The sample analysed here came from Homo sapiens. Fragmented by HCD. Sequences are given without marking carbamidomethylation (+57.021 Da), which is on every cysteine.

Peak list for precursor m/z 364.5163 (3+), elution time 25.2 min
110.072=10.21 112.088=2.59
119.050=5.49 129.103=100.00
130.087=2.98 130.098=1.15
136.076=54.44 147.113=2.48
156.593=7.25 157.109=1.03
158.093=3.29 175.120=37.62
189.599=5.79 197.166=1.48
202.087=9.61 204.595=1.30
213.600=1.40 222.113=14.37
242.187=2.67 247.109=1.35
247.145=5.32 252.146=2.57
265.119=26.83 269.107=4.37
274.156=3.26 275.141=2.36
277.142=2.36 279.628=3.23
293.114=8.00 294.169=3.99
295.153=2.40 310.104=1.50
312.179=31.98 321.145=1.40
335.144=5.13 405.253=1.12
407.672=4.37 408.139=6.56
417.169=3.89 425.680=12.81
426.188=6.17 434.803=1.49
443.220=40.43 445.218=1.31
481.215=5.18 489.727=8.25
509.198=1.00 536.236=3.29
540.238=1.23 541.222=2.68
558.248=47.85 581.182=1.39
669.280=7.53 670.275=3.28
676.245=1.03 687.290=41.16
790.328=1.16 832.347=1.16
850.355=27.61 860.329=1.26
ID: LKYEDMHR
Certainty: 0.99
Modifications: none | Chemical formula: C47H74N14O14S | Theoretical neutral mass: 1090.5230 Da | Precursor mass error: +3.8 ppm | Share of listed intensity explained: 71% | Bond coverage: 7 of 7 | Organism: Homo sapiens | Order taken from the database: none
Ion assignments: {"immonium H": 110.072, "immonium R-NH3": 112.088, "immonium Y": 136.076, "y2(2+)": 156.593, "y1-H2O": 157.109, "y1-NH3": 158.093, "y1": 175.120, "y3-NH3(2+)": 213.600, "y3(2+)": 222.113, "b2": 242.187, "internal YE-CO": 265.119, "internal MH": 269.107, "y4(2+)": 279.628, "internal YE": 293.114, "y2-H2O": 294.169, "y2-NH3": 295.153, "y2": 312.179, "y5-H2O(2+)": 335.144, "b3": 405.253, "internal YED": 408.139, "y6-NH3(2+)": 417.169, "y6(2+)": 425.680, "y3": 443.220, "y7-NH3(2+)": 481.215, "y7(2+)": 489.727, "internal KYED": 536.236, "y4-H2O": 540.238, "y4-NH3": 541.222, "y4": 558.248, "y5-H2O": 669.280, "y5": 687.290, "y6-H2O": 832.347, "y6": 850.355}